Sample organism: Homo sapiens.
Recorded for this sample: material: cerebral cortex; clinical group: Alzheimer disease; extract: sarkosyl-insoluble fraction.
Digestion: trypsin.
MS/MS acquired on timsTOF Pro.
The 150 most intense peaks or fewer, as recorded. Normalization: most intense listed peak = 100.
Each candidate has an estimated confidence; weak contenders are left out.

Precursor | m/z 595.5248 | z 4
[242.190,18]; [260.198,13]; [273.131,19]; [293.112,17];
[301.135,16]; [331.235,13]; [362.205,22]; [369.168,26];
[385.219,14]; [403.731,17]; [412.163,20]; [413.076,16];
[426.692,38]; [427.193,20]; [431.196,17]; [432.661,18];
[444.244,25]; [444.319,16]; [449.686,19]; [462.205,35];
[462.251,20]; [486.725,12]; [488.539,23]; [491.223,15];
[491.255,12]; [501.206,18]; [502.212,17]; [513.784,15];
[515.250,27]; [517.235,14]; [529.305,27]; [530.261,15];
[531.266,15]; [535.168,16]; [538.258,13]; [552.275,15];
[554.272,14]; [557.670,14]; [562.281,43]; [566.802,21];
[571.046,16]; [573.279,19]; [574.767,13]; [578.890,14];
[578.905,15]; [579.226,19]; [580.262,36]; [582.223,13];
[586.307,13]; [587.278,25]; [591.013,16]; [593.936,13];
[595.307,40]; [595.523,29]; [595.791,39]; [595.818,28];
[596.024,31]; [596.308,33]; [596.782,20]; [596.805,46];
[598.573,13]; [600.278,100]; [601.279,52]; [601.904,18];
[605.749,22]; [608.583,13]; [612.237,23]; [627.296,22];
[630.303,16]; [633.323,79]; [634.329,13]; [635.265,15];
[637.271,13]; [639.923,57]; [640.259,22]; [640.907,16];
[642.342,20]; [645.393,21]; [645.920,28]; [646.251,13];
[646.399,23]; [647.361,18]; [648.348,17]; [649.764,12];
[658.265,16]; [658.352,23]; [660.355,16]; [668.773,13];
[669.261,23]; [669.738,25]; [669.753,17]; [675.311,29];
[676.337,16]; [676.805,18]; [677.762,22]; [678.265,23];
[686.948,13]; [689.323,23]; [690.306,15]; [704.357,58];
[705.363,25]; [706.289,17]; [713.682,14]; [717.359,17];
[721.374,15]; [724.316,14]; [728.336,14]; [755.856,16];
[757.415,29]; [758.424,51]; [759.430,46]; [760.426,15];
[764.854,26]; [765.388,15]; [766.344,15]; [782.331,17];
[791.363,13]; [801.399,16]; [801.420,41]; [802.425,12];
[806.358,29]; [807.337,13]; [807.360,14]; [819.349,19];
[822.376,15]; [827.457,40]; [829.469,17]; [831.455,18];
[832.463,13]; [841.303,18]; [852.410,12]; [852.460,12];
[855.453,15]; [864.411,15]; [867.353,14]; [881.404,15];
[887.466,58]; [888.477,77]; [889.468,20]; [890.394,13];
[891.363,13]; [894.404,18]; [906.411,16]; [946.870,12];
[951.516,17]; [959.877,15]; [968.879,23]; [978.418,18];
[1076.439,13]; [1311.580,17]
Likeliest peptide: HYEAVHDAGN(+0.98)DSGHGGESNLALK 0.60; HYEAVHDAGNDSGHGGESNLALK at M+1 0.35
Either deamidation, or the instrument picked a heavier isotope.
Protein match: Early endosome antigen 1 (EEA1, Q15075)
Fragment annotation for the leading candidate: 600.278 -> b5, 888.477 -> y9, 601.279 -> b5 M+1, 426.692 -> b7++, 462.205 -> b8++, 757.415 -> y7-NH3, 595.523 -> parent++++, 645.920 -> b19+++, 369.168 -> b6++, 678.265 -> b13++ M+1, 669.261 -> b13-NH3++, 677.762 -> b13++, 605.749 -> b11++, 645.393 -> y6, 412.163 -> b3-H2O, 427.193 -> b7++ M+1, 273.131 -> a2, 501.206 -> b4, 831.455 -> y8, 755.856 -> y16-NH3++, 444.319 -> y4, 591.013 -> parent-H2O++++, 301.135 -> b2, 578.905 -> b17+++, 959.877 -> b19-NH3++, 881.404 -> y18-H2O++, 260.198 -> y2, 331.235 -> y3, 890.394 -> y18++, 832.463 -> y8 M+1, 646.251 -> b19+++ M+1, 668.773 -> b13-H2O++